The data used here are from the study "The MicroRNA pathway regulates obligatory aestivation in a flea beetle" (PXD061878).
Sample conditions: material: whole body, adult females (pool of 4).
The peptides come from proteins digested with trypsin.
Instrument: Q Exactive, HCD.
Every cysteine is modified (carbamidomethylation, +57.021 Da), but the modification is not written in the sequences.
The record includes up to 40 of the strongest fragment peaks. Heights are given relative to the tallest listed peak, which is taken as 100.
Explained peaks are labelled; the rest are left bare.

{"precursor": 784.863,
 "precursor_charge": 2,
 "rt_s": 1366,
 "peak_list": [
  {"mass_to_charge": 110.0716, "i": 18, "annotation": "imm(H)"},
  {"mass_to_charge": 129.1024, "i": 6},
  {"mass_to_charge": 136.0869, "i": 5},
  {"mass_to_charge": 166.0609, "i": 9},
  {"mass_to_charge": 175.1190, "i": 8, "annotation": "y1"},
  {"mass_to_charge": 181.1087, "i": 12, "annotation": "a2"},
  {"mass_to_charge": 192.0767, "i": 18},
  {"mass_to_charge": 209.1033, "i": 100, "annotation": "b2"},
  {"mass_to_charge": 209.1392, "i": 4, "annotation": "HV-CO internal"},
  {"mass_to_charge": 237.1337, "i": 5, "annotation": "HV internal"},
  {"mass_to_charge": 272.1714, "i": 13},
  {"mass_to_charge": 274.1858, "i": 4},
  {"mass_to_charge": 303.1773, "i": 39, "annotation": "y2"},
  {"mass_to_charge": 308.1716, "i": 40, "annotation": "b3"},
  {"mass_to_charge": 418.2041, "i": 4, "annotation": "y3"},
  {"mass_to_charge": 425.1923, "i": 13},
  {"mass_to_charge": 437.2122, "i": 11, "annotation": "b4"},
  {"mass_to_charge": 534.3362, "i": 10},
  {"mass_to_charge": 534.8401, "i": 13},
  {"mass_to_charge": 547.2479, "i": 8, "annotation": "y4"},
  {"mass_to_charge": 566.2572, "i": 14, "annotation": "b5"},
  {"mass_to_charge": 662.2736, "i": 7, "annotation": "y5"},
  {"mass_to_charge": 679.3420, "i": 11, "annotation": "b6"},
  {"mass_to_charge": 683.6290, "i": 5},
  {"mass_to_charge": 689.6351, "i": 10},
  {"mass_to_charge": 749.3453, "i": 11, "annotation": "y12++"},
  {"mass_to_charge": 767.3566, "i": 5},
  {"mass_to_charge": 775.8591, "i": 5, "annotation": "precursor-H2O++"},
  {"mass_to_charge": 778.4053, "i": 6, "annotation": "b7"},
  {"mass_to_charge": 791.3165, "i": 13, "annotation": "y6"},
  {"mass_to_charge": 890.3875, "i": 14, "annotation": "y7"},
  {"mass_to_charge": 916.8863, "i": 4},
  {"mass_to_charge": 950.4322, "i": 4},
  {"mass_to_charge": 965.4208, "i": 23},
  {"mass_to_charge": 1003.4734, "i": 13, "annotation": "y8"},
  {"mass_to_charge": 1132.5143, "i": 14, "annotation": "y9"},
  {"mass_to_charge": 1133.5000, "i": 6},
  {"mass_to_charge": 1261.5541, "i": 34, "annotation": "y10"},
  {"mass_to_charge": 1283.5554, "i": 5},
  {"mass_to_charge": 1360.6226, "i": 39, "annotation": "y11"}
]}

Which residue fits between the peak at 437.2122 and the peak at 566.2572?
Observed 129.0450, residue mass 129.0426, matched to glutamate (E).

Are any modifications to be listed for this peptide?
None.

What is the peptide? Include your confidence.
AHVEELVEDEDQR - 99%

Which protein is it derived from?
Uncharacterized protein (PSYICH_LOCUS1980, A0A9P0G516), residues 86 to 98.

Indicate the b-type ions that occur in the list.
b2, b3, b4, b5, b6 and b7.